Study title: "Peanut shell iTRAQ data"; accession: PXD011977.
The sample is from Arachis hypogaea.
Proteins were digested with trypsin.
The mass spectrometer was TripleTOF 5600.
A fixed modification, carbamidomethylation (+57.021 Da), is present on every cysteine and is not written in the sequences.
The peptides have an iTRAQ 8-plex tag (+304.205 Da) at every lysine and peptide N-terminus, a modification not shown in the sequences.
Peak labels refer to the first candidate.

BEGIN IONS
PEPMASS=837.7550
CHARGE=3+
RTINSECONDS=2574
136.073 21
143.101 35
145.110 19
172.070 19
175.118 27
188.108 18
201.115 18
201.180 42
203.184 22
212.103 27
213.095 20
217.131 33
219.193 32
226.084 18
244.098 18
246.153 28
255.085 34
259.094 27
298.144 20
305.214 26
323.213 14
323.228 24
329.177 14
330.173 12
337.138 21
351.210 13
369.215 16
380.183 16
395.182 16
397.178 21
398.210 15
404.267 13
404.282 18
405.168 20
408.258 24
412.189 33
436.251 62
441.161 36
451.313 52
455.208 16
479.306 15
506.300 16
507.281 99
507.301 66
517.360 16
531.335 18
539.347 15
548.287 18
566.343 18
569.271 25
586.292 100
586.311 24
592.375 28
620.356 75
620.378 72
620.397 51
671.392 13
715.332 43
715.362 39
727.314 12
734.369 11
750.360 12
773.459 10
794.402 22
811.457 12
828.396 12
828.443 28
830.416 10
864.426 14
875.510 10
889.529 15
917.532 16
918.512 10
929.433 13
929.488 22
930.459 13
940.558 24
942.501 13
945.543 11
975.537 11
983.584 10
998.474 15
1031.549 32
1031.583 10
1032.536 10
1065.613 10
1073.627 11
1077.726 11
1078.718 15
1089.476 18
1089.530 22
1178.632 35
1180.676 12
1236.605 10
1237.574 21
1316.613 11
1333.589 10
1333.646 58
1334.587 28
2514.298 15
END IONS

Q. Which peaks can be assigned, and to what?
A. 175.118 -> y1 +R, 246.153 -> y2 +A, 586.292 -> y5 +PNE, 715.332 -> y6 +E, 1333.646 -> y11, 436.251 -> b1 +M, 507.281 -> b2 +A, 620.378 -> b3 +I, 1031.549 -> b7, 1178.632 -> b8 +F, 569.271 -> y5-NH3, 1316.613 -> y11-NH3, 408.258 -> a1, 592.375 -> a3, 305.214 -> intact tag

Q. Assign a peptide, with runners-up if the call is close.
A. MAIPAENFPFCTIEPNEAR - 0.99

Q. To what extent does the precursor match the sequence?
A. A theoretical m/z of 837.7486 puts the error at +7.6 ppm.

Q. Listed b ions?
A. b1, b2, b3, b7 and b8.